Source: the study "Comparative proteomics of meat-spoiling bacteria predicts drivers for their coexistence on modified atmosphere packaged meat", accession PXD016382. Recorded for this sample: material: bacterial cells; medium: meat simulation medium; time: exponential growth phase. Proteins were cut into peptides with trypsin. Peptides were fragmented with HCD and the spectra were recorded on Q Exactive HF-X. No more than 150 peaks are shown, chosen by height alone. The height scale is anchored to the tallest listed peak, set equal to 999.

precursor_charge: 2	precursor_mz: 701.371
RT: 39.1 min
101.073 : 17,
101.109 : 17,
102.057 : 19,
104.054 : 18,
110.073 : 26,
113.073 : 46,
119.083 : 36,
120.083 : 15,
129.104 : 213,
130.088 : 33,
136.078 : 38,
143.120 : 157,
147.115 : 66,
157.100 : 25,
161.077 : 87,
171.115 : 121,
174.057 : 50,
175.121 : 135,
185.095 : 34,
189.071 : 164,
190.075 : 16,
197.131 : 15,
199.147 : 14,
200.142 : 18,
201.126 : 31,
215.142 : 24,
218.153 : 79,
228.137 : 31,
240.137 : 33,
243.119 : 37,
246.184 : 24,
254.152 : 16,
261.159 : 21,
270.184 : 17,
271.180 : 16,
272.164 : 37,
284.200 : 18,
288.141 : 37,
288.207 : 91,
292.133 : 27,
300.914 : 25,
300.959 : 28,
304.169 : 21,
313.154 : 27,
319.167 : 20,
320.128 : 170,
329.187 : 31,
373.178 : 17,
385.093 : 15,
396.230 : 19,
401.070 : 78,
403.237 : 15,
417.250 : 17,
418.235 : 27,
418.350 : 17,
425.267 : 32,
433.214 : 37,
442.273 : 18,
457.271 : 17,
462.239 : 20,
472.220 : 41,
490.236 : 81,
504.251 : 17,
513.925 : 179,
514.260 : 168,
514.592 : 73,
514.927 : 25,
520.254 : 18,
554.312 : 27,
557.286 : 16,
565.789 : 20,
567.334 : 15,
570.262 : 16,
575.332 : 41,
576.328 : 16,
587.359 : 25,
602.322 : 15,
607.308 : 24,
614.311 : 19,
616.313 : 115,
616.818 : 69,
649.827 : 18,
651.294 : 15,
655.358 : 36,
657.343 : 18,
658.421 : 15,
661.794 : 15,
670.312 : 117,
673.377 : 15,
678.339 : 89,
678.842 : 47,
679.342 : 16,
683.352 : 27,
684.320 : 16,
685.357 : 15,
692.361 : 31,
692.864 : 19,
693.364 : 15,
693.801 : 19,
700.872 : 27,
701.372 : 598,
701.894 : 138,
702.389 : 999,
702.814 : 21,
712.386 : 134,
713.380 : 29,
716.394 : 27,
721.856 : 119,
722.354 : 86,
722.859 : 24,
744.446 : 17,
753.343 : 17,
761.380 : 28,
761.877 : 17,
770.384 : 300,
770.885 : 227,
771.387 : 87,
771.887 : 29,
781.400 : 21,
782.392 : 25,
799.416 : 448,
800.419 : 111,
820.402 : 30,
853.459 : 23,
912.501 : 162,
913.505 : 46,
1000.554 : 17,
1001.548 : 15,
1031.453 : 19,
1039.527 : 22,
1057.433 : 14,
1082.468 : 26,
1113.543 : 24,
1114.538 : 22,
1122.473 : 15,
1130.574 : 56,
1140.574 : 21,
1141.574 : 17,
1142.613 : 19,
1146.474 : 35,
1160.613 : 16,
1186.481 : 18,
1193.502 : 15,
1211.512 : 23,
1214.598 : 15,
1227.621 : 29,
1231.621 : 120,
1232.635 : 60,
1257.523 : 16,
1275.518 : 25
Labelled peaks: y1+ +R at 175.12, y2+ +I at 288.21, y3+ +H at 425.27, y4+ +E at 554.31, y5+ +T at 655.36, y6+ +G at 712.39, y7+ +S at 799.42, y8+ +I at 912.50, y9+ +W(+31.99) at 1130.57, y9++ at 565.79, y10+ +T at 1231.62, y10++ at 616.31, b2+ +AV at 171.12, b3+ +T at 272.16, b4+ +W(+31.99) at 490.24, b11+ at 1227.62, b11++ at 614.31, y2-NH3+ at 271.18, y7-H2O+ at 781.40, y7-NH3+ at 782.39, y9-NH3+ at 1113.54, y10-NH3+ at 1214.60, y10-H2O++ at 607.31, b3-H2O+ at 254.15, b4-H2O+ at 472.22, a2+ at 143.12, a4+ at 462.24, parent-H2O++ at 692.36, parent++ at 701.37, TW(+31.99)I internal at 433.21, imm. E at 102.06, imm. H at 110.07, y10++ 13C at 616.82, parent-H2O++ 13C at 692.86, parent-H2O++ 13C2 at 693.36, y7+ 13C at 800.42, y8+ 13C at 913.51, y9-NH3+ 13C at 1114.54, y10+ 13C at 1232.64
Candidate: AVTW(+31.99)ISGTEHIR
How sure: fairly high, 90%
Molecular formula: C61H96N18O20 | Theoretical neutral mass: 1400.7048 Da | Share of listed intensity explained: 36% | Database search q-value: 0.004 | Source protein: Asparagine--tRNA ligase (asnS, A0AAW9KA48) | Position in protein: 407-418 | Observed mass: 1400.727 Da | Order taken from the database: A1-V2